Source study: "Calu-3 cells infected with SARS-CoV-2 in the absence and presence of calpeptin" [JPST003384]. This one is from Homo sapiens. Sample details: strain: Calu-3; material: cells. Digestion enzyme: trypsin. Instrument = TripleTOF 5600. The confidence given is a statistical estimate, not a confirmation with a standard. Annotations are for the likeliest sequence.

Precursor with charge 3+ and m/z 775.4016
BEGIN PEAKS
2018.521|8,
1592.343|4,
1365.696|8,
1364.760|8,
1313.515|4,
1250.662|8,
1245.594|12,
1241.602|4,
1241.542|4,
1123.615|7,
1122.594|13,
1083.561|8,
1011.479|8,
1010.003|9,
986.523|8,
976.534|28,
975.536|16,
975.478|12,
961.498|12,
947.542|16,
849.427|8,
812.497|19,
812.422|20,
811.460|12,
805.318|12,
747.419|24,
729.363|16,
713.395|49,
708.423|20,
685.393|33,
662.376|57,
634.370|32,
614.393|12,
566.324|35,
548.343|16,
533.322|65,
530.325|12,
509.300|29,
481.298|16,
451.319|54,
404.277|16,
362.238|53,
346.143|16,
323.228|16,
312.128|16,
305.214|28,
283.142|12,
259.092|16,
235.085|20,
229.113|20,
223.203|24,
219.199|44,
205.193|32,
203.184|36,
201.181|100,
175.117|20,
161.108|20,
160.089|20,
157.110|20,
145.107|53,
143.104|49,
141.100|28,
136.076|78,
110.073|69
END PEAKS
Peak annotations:
451.319: y1
708.423: y4
362.238: b1
509.300: b2
566.324: b3
713.395: b4
975.536: b6
1122.594: b7
1250.662: b8
548.343: y2-H2O
110.073: H immonium
136.076: Y immonium
305.214: tag ion
Top hit: (+304.21)-GFGFVYFQNHDAADK(+304.21)
Estimated probability: 0.99
Next best: none in contention
PTMs: an iTRAQ 8-plex tag on the N-terminus and an iTRAQ 8-plex tag on K15; Formula: C94[13C]14H154N26[15N]2O29